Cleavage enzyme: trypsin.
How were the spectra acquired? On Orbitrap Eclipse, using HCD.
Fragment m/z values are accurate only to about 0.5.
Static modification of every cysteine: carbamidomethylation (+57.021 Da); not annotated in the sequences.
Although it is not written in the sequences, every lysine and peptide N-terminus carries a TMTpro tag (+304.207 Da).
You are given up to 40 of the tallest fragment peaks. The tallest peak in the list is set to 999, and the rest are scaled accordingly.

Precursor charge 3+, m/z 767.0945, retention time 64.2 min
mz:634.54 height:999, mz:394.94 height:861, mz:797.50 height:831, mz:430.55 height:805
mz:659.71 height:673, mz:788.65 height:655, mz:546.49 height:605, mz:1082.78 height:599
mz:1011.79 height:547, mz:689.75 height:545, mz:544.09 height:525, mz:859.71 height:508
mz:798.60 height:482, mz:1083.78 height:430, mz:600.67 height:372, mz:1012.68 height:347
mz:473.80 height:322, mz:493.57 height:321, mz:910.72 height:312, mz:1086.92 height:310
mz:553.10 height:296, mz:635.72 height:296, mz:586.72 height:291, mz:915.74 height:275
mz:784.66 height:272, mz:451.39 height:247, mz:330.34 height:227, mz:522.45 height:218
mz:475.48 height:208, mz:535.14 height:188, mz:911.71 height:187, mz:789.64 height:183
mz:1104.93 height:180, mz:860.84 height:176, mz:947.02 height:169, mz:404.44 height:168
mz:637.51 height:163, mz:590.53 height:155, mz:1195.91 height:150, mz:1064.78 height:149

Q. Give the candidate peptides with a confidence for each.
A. VAALEASGTLATLYPGAFSR
Probability correct: 0.99

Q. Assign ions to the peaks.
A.
ion	m/z
b1	404.44
b2	475.48
b3	546.49
b9^2+	553.10
b10-H2O^2+	600.67
y6	634.54
y6 iso1	635.72
b4	659.71
b5	788.65
b5 iso1	789.64
y7	797.50
y7 iso1	798.60
b6	859.71
b6 iso1	860.84
y8	910.72
y8 iso1	911.71
y9	1011.79
y9 iso1	1012.68
y10-H2O	1064.78
y10	1082.78
y10 iso1	1083.78
b9	1104.93
y11	1195.91

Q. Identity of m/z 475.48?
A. That's b2 at m/z 475.48, in other words the first 2 residues (VA), charge 1+.

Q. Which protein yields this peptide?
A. MMS19 nucleotide excision repair protein homolog (Mms19, Q9D071), residues 505 to 524.

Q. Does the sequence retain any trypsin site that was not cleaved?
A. None.

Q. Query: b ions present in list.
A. b1, b2, b3, b4, b5, b6 and b9.